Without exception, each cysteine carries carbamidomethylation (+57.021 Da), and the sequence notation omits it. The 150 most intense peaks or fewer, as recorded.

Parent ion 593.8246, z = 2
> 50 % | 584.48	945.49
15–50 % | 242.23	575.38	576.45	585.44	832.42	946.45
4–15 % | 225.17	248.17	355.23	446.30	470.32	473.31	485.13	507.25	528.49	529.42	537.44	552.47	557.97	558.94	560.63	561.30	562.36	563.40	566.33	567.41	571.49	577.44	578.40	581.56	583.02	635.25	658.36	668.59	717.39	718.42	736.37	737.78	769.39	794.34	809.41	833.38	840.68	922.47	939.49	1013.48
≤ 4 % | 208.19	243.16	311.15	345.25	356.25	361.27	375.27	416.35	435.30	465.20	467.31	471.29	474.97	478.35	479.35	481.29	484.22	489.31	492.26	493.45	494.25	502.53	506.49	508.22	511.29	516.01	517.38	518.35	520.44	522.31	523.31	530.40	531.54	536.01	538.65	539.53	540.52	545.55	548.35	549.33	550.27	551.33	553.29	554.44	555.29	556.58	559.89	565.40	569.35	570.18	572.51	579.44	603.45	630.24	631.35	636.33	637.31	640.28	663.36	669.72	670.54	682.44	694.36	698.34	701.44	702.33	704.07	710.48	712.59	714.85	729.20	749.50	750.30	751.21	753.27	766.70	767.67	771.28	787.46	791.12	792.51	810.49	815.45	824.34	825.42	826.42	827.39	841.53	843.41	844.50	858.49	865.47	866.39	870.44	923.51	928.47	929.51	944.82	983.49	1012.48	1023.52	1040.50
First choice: LQLDNNQITK, probability 0.99
Precursor mass error: -0.6 ppm
Intensity explained: 37%
Bond coverage: 8 of 9
Protein: Dynein regulatory complex subunit 3 (DRC3, A8IVX2)
Organism: Chlamydomonas reinhardtii
Measured neutral mass: 1185.635 Da
Stretches of unproven order: none
What each peak is:
248.17,y2
361.27,y3
489.31,y4
717.39,y6
832.42,y7
945.49,y8
537.44,y9^2
242.23,b2
355.23,b3
470.32,b4
698.34,b6
826.42,b7
939.49,b8
1040.50,b9
528.49,y9-H2O^2
225.17,b2-NH3
566.33,b5-H2O
809.41,b7-NH3
922.47,b8-NH3
1023.52,b9-NH3
356.25,b3 M+1
718.42,y6 M+1
810.49,b7-NH3 M+1
833.38,y7 M+1
923.51,b8-NH3 M+1
946.45,y8 M+1

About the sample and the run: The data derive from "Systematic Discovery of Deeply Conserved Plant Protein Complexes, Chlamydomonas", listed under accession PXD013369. Source species: Chlamydomonas reinhardtii. The sample: run type: fraction series; material: whole cells; fraction: 50. Digested with trypsin. Fragmented using CID. Fragment m/z values are accurate only to about 0.5.